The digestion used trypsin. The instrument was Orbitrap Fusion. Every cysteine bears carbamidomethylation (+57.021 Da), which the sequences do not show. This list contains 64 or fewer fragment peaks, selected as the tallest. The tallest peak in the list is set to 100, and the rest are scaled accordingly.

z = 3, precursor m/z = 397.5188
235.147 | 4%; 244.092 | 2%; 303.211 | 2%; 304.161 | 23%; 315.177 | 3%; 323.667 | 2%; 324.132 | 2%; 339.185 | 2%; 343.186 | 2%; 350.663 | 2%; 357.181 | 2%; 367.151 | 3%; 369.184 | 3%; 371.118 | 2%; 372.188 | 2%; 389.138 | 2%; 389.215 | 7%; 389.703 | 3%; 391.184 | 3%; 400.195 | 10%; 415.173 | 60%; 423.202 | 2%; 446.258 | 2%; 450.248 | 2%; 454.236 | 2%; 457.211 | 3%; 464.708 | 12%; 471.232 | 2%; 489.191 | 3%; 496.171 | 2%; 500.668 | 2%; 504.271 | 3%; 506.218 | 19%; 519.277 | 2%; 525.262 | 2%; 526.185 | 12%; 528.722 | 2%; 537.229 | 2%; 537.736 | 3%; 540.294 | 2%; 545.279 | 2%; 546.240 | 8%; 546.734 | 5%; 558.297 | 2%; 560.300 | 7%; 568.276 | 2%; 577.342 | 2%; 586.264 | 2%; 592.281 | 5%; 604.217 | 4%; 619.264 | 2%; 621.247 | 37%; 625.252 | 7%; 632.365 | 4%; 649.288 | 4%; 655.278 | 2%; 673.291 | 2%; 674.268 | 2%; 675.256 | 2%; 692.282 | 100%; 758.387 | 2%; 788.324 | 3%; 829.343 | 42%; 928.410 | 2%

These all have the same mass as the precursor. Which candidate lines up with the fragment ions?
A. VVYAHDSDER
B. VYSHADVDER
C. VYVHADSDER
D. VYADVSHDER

C, which is VYVHADSDER.

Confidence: 0.99
Peak labels:
304.16 → y2
324.13 → HAD internal
400.20 → YVH internal
415.17 → y7^2
464.71 → y8^2
471.23 → YVHA internal
489.19 → y4-NH3
506.22 → y4
537.23 → y9-H2O^2
546.24 → y9^2
604.22 → y5-NH3
621.25 → y5
674.27 → y6-H2O
675.26 → y6-NH3
692.28 → y6
829.34 → y7
928.41 → y8